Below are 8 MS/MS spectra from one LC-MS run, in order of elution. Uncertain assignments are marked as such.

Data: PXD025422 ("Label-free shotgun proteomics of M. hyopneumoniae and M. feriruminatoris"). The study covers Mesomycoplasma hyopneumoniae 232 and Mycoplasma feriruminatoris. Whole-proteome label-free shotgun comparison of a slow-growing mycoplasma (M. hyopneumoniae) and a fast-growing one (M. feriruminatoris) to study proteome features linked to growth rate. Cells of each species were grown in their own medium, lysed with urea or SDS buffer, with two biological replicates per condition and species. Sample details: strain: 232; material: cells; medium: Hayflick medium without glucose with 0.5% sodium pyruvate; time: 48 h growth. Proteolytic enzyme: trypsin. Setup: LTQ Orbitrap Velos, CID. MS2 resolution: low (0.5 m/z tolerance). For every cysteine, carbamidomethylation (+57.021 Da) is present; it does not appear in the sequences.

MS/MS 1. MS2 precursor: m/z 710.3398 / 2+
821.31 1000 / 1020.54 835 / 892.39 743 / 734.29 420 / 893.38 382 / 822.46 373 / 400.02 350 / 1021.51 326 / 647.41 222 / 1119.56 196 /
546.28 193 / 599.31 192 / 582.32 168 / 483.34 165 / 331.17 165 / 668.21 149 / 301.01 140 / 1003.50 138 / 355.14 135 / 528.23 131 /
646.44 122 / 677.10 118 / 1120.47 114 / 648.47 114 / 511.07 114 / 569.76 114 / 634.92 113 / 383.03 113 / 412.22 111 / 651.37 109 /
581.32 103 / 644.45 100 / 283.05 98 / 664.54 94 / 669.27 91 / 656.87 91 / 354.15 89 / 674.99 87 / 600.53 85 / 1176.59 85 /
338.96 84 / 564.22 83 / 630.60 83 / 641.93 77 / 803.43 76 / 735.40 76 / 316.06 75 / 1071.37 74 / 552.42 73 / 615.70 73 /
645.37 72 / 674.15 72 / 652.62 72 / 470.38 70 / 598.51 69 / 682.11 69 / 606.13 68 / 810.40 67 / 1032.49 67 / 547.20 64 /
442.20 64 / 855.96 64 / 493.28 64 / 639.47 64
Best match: N(deam)GQVQASSTSQSPK
Confidence in the match: 0.90
Measured neutral mass: 1418.665 Da
Residues whose order the peaks leave open: N1-Q3, S10-Q11, P13-K14
Ion assignments:
821.31 1000 "y8" / 1020.54 835 "y10" / 892.39 743 "y9" / 734.29 420 "y7" / 893.38 382 "y9 isotope" / 822.46 373 "y8 isotope" / 400.02 350 "b4" / 1021.51 326 "y10 isotope" / 647.41 222 "y6" / 1119.56 196 "y11" /
546.28 193 "y5" / 599.31 192 "b6" / 582.32 168 "b6-NH3" / 483.34 165 "unknown" / 331.17 165 "y3" / 668.21 149 "b7-H2O" / 301.01 140 "b3" / 1003.50 138 "y10-NH3" / 355.14 135 "unknown" / 528.23 131 "b5" /
646.44 122 "unknown" / 677.10 118 "unknown" / 1120.47 114 "y11 isotope" / 648.47 114 "y6 isotope" / 511.07 114 "b5-NH3 or y10++" / 569.76 114 "unknown" / 634.92 113 "unknown" / 383.03 113 "b4-NH3" / 412.22 111 "unknown" / 651.37 109 "unknown" /
581.32 103 "b6-H2O" / 644.45 100 "unknown" / 283.05 98 "b3-H2O" / 664.54 94 "unknown" / 669.27 91 "unknown" / 656.87 91 "unknown" / 354.15 89 "unknown" / 674.99 87 "unknown" / 600.53 85 "unknown" / 1176.59 85 "b12" /
338.96 84 "unknown" / 564.22 83 "unknown" / 630.60 83 "unknown" / 641.93 77 "unknown" / 803.43 76 "y8-H2O" / 735.40 76 "y7 isotope" / 316.06 75 "unknown" / 1071.37 74 "b11-H2O" / 552.42 73 "unknown" / 615.70 73 "unknown" /
645.37 72 "unknown" / 674.15 72 "unknown" / 652.62 72 "unknown" / 470.38 70 "unknown" / 598.51 69 "unknown" / 682.11 69 "unknown" / 606.13 68 "unknown" / 810.40 67 "unknown" / 1032.49 67 "unknown" / 547.20 64 "y5 isotope" /
442.20 64 "y4-NH3" / 855.96 64 "unknown" / 493.28 64 "unknown" / 639.47 64 "unknown"

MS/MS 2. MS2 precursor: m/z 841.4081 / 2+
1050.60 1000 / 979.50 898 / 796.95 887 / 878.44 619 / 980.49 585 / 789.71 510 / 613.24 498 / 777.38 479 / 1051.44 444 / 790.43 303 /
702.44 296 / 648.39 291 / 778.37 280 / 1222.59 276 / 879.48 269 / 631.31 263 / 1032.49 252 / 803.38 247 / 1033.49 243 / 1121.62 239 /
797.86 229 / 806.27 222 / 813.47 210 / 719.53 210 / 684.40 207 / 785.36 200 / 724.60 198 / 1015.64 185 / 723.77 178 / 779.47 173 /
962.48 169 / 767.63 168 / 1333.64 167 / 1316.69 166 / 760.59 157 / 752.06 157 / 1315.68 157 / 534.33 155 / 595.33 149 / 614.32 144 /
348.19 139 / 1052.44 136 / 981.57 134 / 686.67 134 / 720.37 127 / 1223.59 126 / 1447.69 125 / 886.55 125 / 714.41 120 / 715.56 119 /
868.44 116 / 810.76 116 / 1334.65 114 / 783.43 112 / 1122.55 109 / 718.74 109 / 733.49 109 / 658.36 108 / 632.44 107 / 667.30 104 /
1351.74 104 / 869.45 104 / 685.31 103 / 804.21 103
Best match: SEIETAATTENSVNSK selected as M+1
Confidence in the match: 0.90
Measured neutral mass: 1680.802 Da (M+1 peak)
Residues whose order the peaks leave open: S1-I3, S12-V13, S15-K16
Ion assignments:
1050.60 1000 "y10" / 979.50 898 "y9" / 796.95 887 "unknown" / 878.44 619 "y8" / 980.49 585 "y9 isotope" / 789.71 510 "unknown" / 613.24 498 "b6-H2O" / 777.38 479 "y7" / 1051.44 444 "y10 isotope" / 790.43 303 "unknown" /
702.44 296 "b7" / 648.39 291 "y6" / 778.37 280 "y7 isotope" / 1222.59 276 "y12" / 879.48 269 "y8 isotope" / 631.31 263 "b6" / 1032.49 252 "y10-H2O" / 803.38 247 "b8" / 1033.49 243 "unknown" / 1121.62 239 "y11" /
797.86 229 "unknown" / 806.27 222 "unknown" / 813.47 210 "unknown" / 719.53 210 "unknown" / 684.40 207 "b7-H2O" / 785.36 200 "b8-H2O" / 724.60 198 "unknown" / 1015.64 185 "unknown" / 723.77 178 "unknown" / 779.47 173 "unknown" /
962.48 169 "y9-NH3" / 767.63 168 "unknown" / 1333.64 167 "b13" / 1316.69 166 "b13-NH3" / 760.59 157 "unknown" / 752.06 157 "unknown" / 1315.68 157 "b13-H2O" / 534.33 155 "y5" / 595.33 149 "unknown" / 614.32 144 "b6-H2O isotope" /
348.19 139 "y3" / 1052.44 136 "unknown" / 981.57 134 "unknown" / 686.67 134 "unknown" / 720.37 127 "unknown" / 1223.59 126 "y12 isotope" / 1447.69 125 "b14" / 886.55 125 "unknown" / 714.41 120 "unknown" / 715.56 119 "unknown" /
868.44 116 "unknown" / 810.76 116 "unknown" / 1334.65 114 "unknown" / 783.43 112 "unknown" / 1122.55 109 "y11 isotope" / 718.74 109 "unknown" / 733.49 109 "unknown" / 658.36 108 "unknown" / 632.44 107 "b6 isotope" / 667.30 104 "unknown" /
1351.74 104 "y13" / 869.45 104 "unknown" / 685.31 103 "b7-H2O isotope" / 804.21 103 "b8 isotope"

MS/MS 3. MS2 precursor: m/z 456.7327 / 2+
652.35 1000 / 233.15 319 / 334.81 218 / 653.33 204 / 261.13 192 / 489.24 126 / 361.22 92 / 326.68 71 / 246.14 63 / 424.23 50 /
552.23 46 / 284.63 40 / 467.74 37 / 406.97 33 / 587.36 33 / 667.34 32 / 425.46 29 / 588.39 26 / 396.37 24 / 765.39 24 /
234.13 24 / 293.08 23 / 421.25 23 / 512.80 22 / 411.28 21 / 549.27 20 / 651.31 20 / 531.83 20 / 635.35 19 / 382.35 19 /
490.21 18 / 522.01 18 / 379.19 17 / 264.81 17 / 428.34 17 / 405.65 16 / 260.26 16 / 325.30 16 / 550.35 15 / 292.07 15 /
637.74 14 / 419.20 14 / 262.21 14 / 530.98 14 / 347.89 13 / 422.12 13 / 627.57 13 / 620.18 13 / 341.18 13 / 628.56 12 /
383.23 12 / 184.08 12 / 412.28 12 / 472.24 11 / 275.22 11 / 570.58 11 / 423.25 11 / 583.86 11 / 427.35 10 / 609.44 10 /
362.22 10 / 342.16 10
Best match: FIYQN(deam)AR
Confidence in the match: 0.99
Measured neutral mass: 911.451 Da
Residues whose order the peaks leave open: A6-R7
Ion assignments:
652.35 1000 "y5" / 233.15 319 "a2" / 334.81 218 "unknown" / 653.33 204 "y5 isotope" / 261.13 192 "b2" / 489.24 126 "y4" / 361.22 92 "y3" / 326.68 71 "y5++" / 246.14 63 "y2" / 424.23 50 "b3" /
552.23 46 "b4" / 284.63 40 "unknown" / 467.74 37 "unknown" / 406.97 33 "unknown" / 587.36 33 "unknown" / 667.34 32 "b5" / 425.46 29 "unknown" / 588.39 26 "unknown" / 396.37 24 "a3" / 765.39 24 "y6" /
234.13 24 "unknown" / 293.08 23 "unknown" / 421.25 23 "unknown" / 512.80 22 "unknown" / 411.28 21 "unknown" / 549.27 20 "unknown" / 651.31 20 "unknown" / 531.83 20 "unknown" / 635.35 19 "unknown" / 382.35 19 "unknown" /
490.21 18 "y4 isotope" / 522.01 18 "unknown" / 379.19 17 "unknown" / 264.81 17 "unknown" / 428.34 17 "unknown" / 405.65 16 "unknown" / 260.26 16 "unknown" / 325.30 16 "unknown" / 550.35 15 "unknown" / 292.07 15 "unknown" /
637.74 14 "unknown" / 419.20 14 "unknown" / 262.21 14 "unknown" / 530.98 14 "unknown" / 347.89 13 "unknown" / 422.12 13 "unknown" / 627.57 13 "unknown" / 620.18 13 "unknown" / 341.18 13 "unknown" / 628.56 12 "unknown" /
383.23 12 "unknown" / 184.08 12 "unknown" / 412.28 12 "unknown" / 472.24 11 "unknown" / 275.22 11 "unknown" / 570.58 11 "unknown" / 423.25 11 "unknown" / 583.86 11 "unknown" / 427.35 10 "unknown" / 609.44 10 "unknown" /
362.22 10 "y3 isotope" / 342.16 10 "unknown"

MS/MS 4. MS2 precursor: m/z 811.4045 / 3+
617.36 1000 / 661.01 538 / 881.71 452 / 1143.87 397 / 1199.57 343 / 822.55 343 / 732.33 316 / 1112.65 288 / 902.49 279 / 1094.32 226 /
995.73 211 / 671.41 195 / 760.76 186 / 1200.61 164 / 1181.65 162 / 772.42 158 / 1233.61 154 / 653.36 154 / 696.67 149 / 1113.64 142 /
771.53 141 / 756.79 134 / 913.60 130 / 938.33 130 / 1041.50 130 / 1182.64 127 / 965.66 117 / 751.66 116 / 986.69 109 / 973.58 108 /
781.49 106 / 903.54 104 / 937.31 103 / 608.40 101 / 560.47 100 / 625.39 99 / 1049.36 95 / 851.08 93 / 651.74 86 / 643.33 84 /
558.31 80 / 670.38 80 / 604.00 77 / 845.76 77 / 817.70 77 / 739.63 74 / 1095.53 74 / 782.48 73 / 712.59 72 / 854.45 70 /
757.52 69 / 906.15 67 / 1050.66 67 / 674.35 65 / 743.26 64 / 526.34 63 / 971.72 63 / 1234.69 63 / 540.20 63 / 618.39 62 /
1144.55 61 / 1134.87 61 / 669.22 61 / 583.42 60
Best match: IDTIDIQNQASPSFLGN(deam)GGQEVK
Confidence in the match: 0.60
Close rivals: IDTIDIQNQASPSFLGNGGQ(deam)EVK - 0.10
The site of the modification is ambiguous.
Measured neutral mass: 2431.192 Da
Ion assignments, assuming the first:
617.36 1000 "y6" / 661.01 538 "y13++" / 881.71 452 "y17++" / 1143.87 397 "b22++" / 1199.57 343 "b11" / 822.55 343 "b15++" / 732.33 316 "y7" / 1112.65 288 "b10" / 902.49 279 "y9" / 1094.32 226 "unknown" /
995.73 211 "y19++" / 671.41 195 "b6" / 760.76 186 "unknown" / 1200.61 164 "b11 isotope" / 1181.65 162 "b11-H2O" / 772.42 158 "y8-NH3" / 1233.61 154 "y12" / 653.36 154 "b6-H2O" / 696.67 149 "y14++" / 1113.64 142 "b10 isotope" /
771.53 141 "unknown" / 756.79 134 "unknown" / 913.60 130 "b8" / 938.33 130 "y18++" / 1041.50 130 "b9" / 1182.64 127 "b11-H2O isotope" / 965.66 117 "b19++" / 751.66 116 "unknown" / 986.69 109 "y19-H2O++" / 973.58 108 "unknown" /
781.49 106 "b7-H2O" / 903.54 104 "y9 isotope" / 937.31 103 "unknown" / 608.40 101 "unknown" / 560.47 100 "y5 or y11-NH3++" / 625.39 99 "unknown" / 1049.36 95 "unknown" / 851.08 93 "b16++" / 651.74 86 "unknown" / 643.33 84 "unknown" /
558.31 80 "b5" / 670.38 80 "unknown" / 604.00 77 "unknown" / 845.76 77 "unknown" / 817.70 77 "y16++" / 739.63 74 "unknown" / 1095.53 74 "unknown" / 782.48 73 "unknown" / 712.59 72 "unknown" / 854.45 70 "unknown" /
757.52 69 "unknown" / 906.15 67 "unknown" / 1050.66 67 "unknown" / 674.35 65 "unknown" / 743.26 64 "unknown" / 526.34 63 "unknown" / 971.72 63 "unknown" / 1234.69 63 "y12 isotope" / 540.20 63 "b5-H2O" / 618.39 62 "y6 isotope" /
1144.55 61 "unknown" / 1134.87 61 "unknown" / 669.22 61 "unknown" / 583.42 60 "unknown"

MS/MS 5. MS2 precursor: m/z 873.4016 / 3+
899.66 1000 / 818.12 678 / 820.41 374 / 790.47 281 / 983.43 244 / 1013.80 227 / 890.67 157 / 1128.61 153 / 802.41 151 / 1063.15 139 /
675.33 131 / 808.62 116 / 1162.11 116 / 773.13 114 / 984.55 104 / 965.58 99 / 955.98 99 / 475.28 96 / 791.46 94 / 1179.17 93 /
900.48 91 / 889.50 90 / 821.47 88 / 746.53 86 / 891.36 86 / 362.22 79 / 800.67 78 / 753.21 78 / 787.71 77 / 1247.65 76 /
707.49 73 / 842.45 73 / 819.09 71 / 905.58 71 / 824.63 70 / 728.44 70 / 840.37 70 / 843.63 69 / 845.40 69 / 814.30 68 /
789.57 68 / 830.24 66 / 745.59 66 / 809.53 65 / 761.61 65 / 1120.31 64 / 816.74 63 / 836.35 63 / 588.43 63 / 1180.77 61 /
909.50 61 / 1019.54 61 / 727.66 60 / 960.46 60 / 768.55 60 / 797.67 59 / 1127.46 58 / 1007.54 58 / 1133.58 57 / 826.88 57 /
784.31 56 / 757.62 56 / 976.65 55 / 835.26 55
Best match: FESEVDIYGSNENDEVDSLLTNK selected as M+1
Confidence in the match: 0.99
Measured neutral mass: 2617.183 Da (M+1 peak)
Residues whose order the peaks leave open: F1-V5, N11-E12, D14-E15, N22-K23
Ion assignments:
899.66 1000 "y16++" / 818.12 678 "y15++" / 820.41 374 "b7" / 790.47 281 "y7" / 983.43 244 "b8" / 1013.80 227 "y18++" / 890.67 157 "unknown" / 1128.61 153 "b20++" / 802.41 151 "b7-H2O" / 1063.15 139 "y19++ or b19-H2O++" /
675.33 131 "y6" / 808.62 116 "unknown" / 1162.11 116 "y21-H2O++" / 773.13 114 "unknown" / 984.55 104 "b8 isotope" / 965.58 99 "unknown" / 955.98 99 "y17++" / 475.28 96 "y4" / 791.46 94 "y7 isotope" / 1179.17 93 "b21++" /
900.48 91 "unknown" / 889.50 90 "y8" / 821.47 88 "b7 isotope" / 746.53 86 "unknown" / 891.36 86 "unknown" / 362.22 79 "y3" / 800.67 78 "unknown" / 753.21 78 "unknown" / 787.71 77 "unknown" / 1247.65 76 "y11" /
707.49 73 "unknown" / 842.45 73 "unknown" / 819.09 71 "unknown" / 905.58 71 "unknown" / 824.63 70 "unknown" / 728.44 70 "unknown" / 840.37 70 "unknown" / 843.63 69 "unknown" / 845.40 69 "unknown" / 814.30 68 "unknown" /
789.57 68 "y14++" / 830.24 66 "unknown" / 745.59 66 "unknown" / 809.53 65 "unknown" / 761.61 65 "unknown" / 1120.31 64 "unknown" / 816.74 63 "unknown" / 836.35 63 "unknown" / 588.43 63 "y5" / 1180.77 61 "unknown" /
909.50 61 "unknown" / 1019.54 61 "unknown" / 727.66 60 "unknown" / 960.46 60 "unknown" / 768.55 60 "unknown" / 797.67 59 "unknown" / 1127.46 58 "b10" / 1007.54 58 "unknown" / 1133.58 57 "y10" / 826.88 57 "unknown" /
784.31 56 "unknown" / 757.62 56 "unknown" / 976.65 55 "unknown" / 835.26 55 "unknown"

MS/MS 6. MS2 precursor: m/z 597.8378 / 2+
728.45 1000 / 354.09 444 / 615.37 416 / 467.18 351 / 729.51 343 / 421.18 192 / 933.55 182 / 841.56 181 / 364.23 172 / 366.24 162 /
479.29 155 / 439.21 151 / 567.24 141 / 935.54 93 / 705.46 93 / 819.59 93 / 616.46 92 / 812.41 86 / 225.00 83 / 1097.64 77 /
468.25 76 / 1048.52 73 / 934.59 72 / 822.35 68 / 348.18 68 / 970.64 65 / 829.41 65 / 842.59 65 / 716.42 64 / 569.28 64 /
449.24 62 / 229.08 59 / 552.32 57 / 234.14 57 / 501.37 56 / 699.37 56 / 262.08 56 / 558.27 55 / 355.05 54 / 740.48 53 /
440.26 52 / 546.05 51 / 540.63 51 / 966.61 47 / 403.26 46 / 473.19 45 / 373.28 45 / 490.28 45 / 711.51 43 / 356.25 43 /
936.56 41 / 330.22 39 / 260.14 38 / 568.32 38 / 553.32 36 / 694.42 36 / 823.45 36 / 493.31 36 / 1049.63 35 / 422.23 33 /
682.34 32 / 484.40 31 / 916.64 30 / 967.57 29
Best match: NFNNLIIHPL
Confidence in the match: 0.99
Measured neutral mass: 1193.661 Da
Residues whose order the peaks leave open: N1-F2, P9-L10
Ion assignments:
728.45 1000 "unknown" / 354.09 444 "unknown" / 615.37 416 "unknown" / 467.18 351 "y8++" / 729.51 343 "unknown" / 421.18 192 "unknown" / 933.55 182 "y8" / 841.56 181 "unknown" / 364.23 172 "unknown" / 366.24 162 "y3" /
479.29 155 "y4" / 439.21 151 "unknown" / 567.24 141 "unknown" / 935.54 93 "unknown" / 705.46 93 "y6" / 819.59 93 "y7" / 616.46 92 "unknown" / 812.41 86 "b7-NH3" / 225.00 83 "unknown" / 1097.64 77 "unknown" /
468.25 76 "unknown" / 1048.52 73 "unknown" / 934.59 72 "y8 isotope" / 822.35 68 "unknown" / 348.18 68 "unknown" / 970.64 65 "unknown" / 829.41 65 "b7" / 842.59 65 "unknown" / 716.42 64 "b6" / 569.28 64 "unknown" /
449.24 62 "unknown" / 229.08 59 "y2" / 552.32 57 "unknown" / 234.14 57 "a2" / 501.37 56 "unknown" / 699.37 56 "b6-NH3" / 262.08 56 "b2" / 558.27 55 "unknown" / 355.05 54 "unknown" / 740.48 53 "unknown" /
440.26 52 "unknown" / 546.05 51 "unknown" / 540.63 51 "unknown" / 966.61 47 "b8" / 403.26 46 "unknown" / 473.19 45 "b4-NH3" / 373.28 45 "unknown" / 490.28 45 "b4" / 711.51 43 "unknown" / 356.25 43 "unknown" /
936.56 41 "unknown" / 330.22 39 "unknown" / 260.14 38 "unknown" / 568.32 38 "unknown" / 553.32 36 "unknown" / 694.42 36 "unknown" / 823.45 36 "unknown" / 493.31 36 "unknown" / 1049.63 35 "unknown" / 422.23 33 "unknown" /
682.34 32 "unknown" / 484.40 31 "unknown" / 916.64 30 "unknown" / 967.57 29 "b8 isotope"

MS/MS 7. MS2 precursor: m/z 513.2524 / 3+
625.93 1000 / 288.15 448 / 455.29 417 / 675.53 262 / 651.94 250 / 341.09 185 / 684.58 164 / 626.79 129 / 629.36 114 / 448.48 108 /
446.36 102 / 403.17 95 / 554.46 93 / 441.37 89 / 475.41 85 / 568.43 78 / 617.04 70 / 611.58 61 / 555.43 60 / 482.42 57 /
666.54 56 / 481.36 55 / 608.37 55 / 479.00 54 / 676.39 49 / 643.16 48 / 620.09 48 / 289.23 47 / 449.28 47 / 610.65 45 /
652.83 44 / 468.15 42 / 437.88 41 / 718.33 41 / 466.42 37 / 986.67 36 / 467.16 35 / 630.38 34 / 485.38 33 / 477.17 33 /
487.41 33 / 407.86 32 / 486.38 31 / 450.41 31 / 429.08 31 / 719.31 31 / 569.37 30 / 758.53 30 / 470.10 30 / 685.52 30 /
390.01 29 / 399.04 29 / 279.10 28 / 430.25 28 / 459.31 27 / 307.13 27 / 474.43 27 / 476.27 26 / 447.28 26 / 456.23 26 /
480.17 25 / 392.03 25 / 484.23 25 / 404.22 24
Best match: unassigned
Measured neutral mass: 1536.735 Da

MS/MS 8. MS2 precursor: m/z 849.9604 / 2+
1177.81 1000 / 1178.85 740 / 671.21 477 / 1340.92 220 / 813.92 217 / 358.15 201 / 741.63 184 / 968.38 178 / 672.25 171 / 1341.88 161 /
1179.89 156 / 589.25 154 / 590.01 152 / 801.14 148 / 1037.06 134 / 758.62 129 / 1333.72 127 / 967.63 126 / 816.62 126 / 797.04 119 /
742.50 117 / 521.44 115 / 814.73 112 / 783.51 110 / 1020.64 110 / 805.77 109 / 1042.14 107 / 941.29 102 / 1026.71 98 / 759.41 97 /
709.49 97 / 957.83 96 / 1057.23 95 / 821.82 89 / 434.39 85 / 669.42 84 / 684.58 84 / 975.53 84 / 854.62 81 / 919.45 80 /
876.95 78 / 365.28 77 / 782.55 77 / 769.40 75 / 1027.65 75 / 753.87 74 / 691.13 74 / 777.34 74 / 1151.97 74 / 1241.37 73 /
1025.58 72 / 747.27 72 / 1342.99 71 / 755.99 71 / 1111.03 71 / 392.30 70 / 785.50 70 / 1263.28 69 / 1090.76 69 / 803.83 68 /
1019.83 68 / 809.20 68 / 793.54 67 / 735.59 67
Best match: DEIYPLIINYVFAK selected as M+1
Confidence in the match: 0.65
Measured neutral mass: 1697.906 Da (M+1 peak)
Ion assignments:
1177.81 1000 "y10" / 1178.85 740 "y10 isotope" / 671.21 477 "y11++" / 1340.92 220 "y11" / 813.92 217 "unknown" / 358.15 201 "b3" / 741.63 184 "y6" / 968.38 178 "unknown" / 672.25 171 "unknown" / 1341.88 161 "y11 isotope" /
1179.89 156 "unknown" / 589.25 154 "unknown" / 590.01 152 "unknown" / 801.14 148 "unknown" / 1037.06 134 "unknown" / 758.62 129 "unknown" / 1333.72 127 "b11" / 967.63 126 "y8" / 816.62 126 "unknown" / 797.04 119 "unknown" /
742.50 117 "unknown" / 521.44 115 "b4" / 814.73 112 "unknown" / 783.51 110 "unknown" / 1020.64 110 "unknown" / 805.77 109 "unknown" / 1042.14 107 "unknown" / 941.29 102 "unknown" / 1026.71 98 "unknown" / 759.41 97 "unknown" /
709.49 97 "unknown" / 957.83 96 "unknown" / 1057.23 95 "unknown" / 821.82 89 "unknown" / 434.39 85 "unknown" / 669.42 84 "unknown" / 684.58 84 "unknown" / 975.53 84 "unknown" / 854.62 81 "y7" / 919.45 80 "unknown" /
876.95 78 "unknown" / 365.28 77 "y3" / 782.55 77 "unknown" / 769.40 75 "unknown" / 1027.65 75 "unknown" / 753.87 74 "unknown" / 691.13 74 "unknown" / 777.34 74 "unknown" / 1151.97 74 "unknown" / 1241.37 73 "unknown" /
1025.58 72 "unknown" / 747.27 72 "unknown" / 1342.99 71 "unknown" / 755.99 71 "unknown" / 1111.03 71 "unknown" / 392.30 70 "unknown" / 785.50 70 "unknown" / 1263.28 69 "unknown" / 1090.76 69 "unknown" / 803.83 68 "unknown" /
1019.83 68 "unknown" / 809.20 68 "unknown" / 793.54 67 "unknown" / 735.59 67 "unknown"